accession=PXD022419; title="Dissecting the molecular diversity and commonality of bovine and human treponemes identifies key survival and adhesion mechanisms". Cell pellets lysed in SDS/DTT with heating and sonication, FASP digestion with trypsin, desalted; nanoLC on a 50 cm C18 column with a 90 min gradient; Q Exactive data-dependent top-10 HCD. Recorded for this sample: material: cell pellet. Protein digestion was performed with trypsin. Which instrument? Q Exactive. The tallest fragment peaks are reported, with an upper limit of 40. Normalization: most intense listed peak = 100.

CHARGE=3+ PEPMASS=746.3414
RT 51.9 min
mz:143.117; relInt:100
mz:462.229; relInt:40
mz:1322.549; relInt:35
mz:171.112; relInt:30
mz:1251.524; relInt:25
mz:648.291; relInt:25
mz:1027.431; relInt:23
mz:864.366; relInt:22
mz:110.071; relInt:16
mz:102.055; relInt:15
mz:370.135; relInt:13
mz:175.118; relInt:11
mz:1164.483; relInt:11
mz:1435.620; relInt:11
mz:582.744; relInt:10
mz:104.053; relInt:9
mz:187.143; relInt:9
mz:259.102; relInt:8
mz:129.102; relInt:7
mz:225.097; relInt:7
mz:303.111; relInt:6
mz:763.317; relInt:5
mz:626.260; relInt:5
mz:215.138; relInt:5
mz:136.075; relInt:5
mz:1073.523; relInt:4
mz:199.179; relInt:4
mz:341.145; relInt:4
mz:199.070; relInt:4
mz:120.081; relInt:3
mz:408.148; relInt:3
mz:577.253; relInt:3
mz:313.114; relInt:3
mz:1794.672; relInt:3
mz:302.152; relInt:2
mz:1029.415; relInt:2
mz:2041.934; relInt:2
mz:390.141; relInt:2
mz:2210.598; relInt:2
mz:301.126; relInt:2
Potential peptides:
1. GIESNGMLLASHYTDADGTER | 0.99
Calculated mass: 2236.0066 Da
Error: -1.9 ppm
Share of listed intensity explained: 87%
Cleavages seen: 12 of 20
Source protein: Methionine--tRNA ligase (metG, A0AA87NRE7)
Position in protein: 710-730
Observed mass: 2236.002 Da
Stretches of unproven order: G1-I2, E3-L8, G18-E20
Fragment ions: 102.055 immonium E, 104.053 immonium M, 110.071 immonium H, 136.075 immonium Y, 143.117 a_2, 171.112 b_2, 175.118 y_1, 225.097 int(SH), 259.102 int(SNG), 301.126 int(HY), 302.152 int(GML), 303.111 int(NGM), 390.141 int(SNGM), 462.229 y_4, 577.253 y_5, 582.744 y_10(2+), 626.260 y_11(2+), 648.291 y_6, 763.317 y_7, 864.366 y_8, 1027.431 y_9, 1073.523 b_11, 1164.483 y_10, 1251.524 y_11, 1322.549 y_12, 1435.620 y_13